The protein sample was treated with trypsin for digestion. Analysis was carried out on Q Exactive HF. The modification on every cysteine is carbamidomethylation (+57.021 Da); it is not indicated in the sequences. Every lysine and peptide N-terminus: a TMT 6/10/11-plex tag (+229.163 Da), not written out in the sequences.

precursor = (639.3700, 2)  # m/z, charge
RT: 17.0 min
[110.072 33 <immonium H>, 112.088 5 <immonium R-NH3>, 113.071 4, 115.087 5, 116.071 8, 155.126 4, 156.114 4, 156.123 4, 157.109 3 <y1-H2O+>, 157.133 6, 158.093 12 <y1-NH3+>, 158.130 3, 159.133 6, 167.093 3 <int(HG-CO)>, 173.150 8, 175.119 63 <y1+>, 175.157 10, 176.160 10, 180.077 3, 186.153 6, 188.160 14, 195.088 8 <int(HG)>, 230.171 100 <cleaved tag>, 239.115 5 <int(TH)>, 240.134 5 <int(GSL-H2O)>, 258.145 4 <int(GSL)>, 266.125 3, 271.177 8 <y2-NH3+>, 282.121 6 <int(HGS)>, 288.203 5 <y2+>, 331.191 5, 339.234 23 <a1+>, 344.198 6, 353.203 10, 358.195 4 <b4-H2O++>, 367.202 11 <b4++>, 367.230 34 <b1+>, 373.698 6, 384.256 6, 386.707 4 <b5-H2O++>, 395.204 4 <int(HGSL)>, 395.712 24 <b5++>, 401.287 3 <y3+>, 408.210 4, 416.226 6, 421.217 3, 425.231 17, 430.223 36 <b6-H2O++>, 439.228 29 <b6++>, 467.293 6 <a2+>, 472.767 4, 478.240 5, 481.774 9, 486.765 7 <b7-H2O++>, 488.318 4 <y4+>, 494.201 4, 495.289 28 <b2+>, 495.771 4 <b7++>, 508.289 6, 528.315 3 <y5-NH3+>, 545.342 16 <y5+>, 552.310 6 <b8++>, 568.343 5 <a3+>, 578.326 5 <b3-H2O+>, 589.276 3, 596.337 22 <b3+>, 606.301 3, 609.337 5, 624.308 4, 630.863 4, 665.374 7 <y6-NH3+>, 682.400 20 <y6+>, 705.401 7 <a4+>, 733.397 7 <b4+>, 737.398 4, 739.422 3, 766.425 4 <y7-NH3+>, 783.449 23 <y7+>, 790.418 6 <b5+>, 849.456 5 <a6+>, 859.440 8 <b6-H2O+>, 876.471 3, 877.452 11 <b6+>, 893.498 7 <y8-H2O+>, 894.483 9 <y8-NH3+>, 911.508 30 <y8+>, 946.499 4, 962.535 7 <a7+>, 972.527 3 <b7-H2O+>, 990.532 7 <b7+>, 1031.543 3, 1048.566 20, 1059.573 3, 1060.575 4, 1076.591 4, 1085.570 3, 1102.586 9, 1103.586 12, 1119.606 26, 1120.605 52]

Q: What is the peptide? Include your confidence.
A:
1. HQTHGSLLR (99%)

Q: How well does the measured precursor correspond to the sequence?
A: By calculation the m/z is 639.3674, which means an error of +4.0 ppm.

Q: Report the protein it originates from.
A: Basement membrane-specific heparan sulfate proteoglycan core protein (Hspg2, Q05793), residues 2291 to 2299.

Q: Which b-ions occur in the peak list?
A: b1, b2, b3, b4, b5, b6, b7 and b8.

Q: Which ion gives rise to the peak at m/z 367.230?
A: The m/z 367.230 peak is b1+, meaning the first residue (H), charge 1+.